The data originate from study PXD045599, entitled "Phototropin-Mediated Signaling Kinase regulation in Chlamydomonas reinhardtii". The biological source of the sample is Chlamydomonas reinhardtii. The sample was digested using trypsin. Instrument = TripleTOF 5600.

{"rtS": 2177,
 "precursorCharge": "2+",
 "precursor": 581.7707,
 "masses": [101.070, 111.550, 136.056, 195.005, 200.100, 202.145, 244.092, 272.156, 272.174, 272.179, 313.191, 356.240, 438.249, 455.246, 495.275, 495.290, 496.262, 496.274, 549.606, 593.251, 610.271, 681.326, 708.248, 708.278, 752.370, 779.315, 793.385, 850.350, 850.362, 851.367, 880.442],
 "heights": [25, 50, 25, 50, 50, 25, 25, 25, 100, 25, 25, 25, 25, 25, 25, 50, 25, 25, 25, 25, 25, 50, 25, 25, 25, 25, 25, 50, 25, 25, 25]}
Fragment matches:
272.174 → y2
850.350 → y8
313.191 → b3
438.249 → y4-H3PO4
495.275 → y5-H3PO4
593.251 → y5
708.278 → y6
752.370 → y8-H3PO4
779.315 → y7
793.385 → b9-H3PO4
880.442 → y9-H3PO4
Sequences that fit:
#1 LAQAADGPS(ph)PR, probability 99%
Modifications: phosphorylation on S9; Precursor error: +7.6 ppm; Cleavages seen: 5 of 10; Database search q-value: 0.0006; Protein match: Kinesin-like protein (CHLRE_03g145107v5, A0A2K3DV85); Measured neutral mass: 1161.527 Da; Order taken from the database: L1-Q3, G7-S9, P10-R11